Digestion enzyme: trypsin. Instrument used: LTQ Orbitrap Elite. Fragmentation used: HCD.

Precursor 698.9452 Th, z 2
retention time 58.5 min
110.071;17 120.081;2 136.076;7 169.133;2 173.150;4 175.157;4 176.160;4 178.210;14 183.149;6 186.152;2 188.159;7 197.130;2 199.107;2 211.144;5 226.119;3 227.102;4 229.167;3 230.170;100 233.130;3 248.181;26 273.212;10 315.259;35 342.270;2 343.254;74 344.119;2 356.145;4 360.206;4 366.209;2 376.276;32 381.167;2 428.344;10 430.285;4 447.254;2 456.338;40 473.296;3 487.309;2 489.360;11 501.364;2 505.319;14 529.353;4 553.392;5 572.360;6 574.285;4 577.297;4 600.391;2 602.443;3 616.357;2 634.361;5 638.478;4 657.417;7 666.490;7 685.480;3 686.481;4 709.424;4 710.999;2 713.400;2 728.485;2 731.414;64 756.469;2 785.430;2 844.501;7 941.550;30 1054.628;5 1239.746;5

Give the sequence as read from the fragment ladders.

Precursor m/z 698.9452, charge 2+, neutral mass 1395.876 Da.

y-ion series, C-terminus onward, starting at 19.018 (water plus a proton):
y1 376.276: +357.258 = K(+229.16)
y2 505.319: +129.043 = E
y3 634.361: +129.042 = E
y4 731.414: +97.053 = P
y5 844.501: +113.087 = L/I
y6 941.550: +97.049 = P
y7 1054.628: +113.078 = L/I
Step from the last y ion to MH+: 342.26 = L/I with the terminal +229.16

For the b series, read from the N-terminus and start from a proton (1.007):
b1 343.254: +342.247 = L/I with the terminal +229.16
b2 456.338: +113.084 = L/I
b3 553.392: +97.054 = P

For the matched peptide, (+229.16)-LLPLPEEK(+229.16), the calculated mass is 1395.874 Da. The ladders do not distinguish L from I.

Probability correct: 99%
Peak identities: int(LP-28) at 183.149, int(PE-28) at 199.107, int(LP) at 211.144, int(PE) at 227.102, cleaved tag at 230.170, a1 at 315.259, b1 at 343.254, int(PEE) at 356.145, y4^2 at 366.209, y1 at 376.276, a2 at 428.344, b2 at 456.338, y2-18 at 487.309, y2 at 505.319, b3 at 553.392, y3 at 634.361, y4-18 at 713.400, y4 at 731.414, y5 at 844.501, y6 at 941.550, y7 at 1054.628